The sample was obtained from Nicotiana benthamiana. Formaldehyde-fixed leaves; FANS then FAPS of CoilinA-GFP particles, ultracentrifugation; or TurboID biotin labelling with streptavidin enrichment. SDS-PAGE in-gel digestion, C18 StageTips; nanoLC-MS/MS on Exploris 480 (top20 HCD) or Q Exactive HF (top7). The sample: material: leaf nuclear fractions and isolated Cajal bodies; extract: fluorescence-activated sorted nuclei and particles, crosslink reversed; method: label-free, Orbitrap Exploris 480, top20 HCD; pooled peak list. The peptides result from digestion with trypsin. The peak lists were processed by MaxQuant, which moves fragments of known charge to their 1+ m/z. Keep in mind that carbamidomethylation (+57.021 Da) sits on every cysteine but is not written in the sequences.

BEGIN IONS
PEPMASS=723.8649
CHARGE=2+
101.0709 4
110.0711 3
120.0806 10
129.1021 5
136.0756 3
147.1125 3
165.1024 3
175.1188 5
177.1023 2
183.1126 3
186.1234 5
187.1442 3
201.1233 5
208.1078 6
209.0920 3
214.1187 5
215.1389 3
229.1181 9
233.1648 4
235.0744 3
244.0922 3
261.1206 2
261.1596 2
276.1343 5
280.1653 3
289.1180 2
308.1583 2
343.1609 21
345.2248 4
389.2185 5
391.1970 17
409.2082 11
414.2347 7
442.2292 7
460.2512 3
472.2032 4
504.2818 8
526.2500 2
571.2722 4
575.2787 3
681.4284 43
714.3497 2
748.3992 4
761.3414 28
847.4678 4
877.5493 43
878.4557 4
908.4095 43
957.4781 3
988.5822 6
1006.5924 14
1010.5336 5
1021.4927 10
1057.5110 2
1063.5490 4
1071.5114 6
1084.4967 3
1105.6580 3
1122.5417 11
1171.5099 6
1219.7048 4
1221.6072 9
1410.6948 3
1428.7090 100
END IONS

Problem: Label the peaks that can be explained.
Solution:
ion	m/z
y1	175.12
y3	345.22
y4	460.25
y5	575.28
y7	761.34
y8	908.41
y9	1021.49
y10	1122.54
y11	1221.61
b2-H2O	208.11
b2-NH3	209.09
b3-NH3	308.16
b4-NH3	409.21
b10-H2O	1084.50
a1	101.07
imm(F)	120.08

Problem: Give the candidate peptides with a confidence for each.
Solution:
  QPVTLFGEDDVAR, probability 0.99